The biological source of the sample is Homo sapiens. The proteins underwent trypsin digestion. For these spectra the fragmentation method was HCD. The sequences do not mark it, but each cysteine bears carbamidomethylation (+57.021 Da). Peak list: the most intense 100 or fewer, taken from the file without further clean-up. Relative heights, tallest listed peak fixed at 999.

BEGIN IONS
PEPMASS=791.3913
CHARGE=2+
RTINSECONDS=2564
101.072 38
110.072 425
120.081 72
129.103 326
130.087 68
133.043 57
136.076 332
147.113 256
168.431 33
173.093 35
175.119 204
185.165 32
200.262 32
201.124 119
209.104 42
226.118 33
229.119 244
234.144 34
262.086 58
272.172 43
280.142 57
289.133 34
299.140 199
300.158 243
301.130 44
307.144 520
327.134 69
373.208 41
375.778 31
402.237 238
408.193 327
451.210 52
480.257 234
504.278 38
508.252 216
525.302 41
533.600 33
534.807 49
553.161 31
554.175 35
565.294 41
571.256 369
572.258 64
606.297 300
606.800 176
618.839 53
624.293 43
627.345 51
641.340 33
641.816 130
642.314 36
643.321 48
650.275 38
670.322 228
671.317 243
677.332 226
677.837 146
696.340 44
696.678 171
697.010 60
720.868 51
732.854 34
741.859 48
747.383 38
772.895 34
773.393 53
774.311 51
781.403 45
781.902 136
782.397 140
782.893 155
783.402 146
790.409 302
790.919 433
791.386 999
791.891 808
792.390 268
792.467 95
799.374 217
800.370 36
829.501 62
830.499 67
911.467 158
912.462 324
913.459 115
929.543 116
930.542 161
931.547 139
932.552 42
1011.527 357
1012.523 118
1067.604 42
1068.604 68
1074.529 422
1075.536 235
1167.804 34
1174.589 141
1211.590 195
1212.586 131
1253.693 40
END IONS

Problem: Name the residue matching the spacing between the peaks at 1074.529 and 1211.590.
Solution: The gap comes to 137.061. The residue that fits is histidine (H), residue mass 137.059.

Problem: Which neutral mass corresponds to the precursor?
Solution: 1580.768 Da, obtained as 2 × (m/z − 1.00728).

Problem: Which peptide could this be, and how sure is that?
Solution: VEAAHYQLVYTCK
Probability correct: 0.99
Could also be: none in contention

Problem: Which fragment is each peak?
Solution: immonium Q = 101.072 | immonium H = 110.072 | y1-H2O = 129.103 | y1-NH3 = 130.087 | immonium C(cam) = 133.043 | immonium Y = 136.076 | y1 = 147.113 | a2 = 201.124 | AH internal = 209.104 | b2 = 229.119 | TC internal = 262.086 | AAH internal = 280.142 | y2-H2O = 289.133 | b3 = 300.158 | HY internal = 301.130 | y2 = 307.144 | y3 = 408.193 | a5 = 480.257 | b5 = 508.252 | y4 = 571.256 | y4+i = 572.258 | y9^2 = 606.297 | y9^2+i = 606.800 | y10^2 = 641.816 | y10^2+i = 642.314 | a6 = 643.321 | y5 = 670.322 | b6 = 671.317 | y11^2 = 677.332 | y11^2+i = 677.837 | y12-H2O^2 = 732.854 | y12^2 = 741.859 | precursor^2 = 791.386 | precursor^2+i = 791.891 | precursor^2+2i = 792.390 | b7 = 799.374 | b7+i = 800.370 | y7 = 911.467 | b8 = 912.462 | b8+i = 913.459 | b9 = 1011.527 | b9+i = 1012.523 | y8 = 1074.529 | y8+i = 1075.536 | b10 = 1174.589 | y9 = 1211.590 | y9+i = 1212.586

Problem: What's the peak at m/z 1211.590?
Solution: At m/z 1211.590: y9, corresponding to the last 9 residues (HYQLVYTCK), charge 1+.

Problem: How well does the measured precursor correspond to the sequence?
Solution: The calculated m/z equals 791.3901; accordingly, the error equals +1.5 ppm.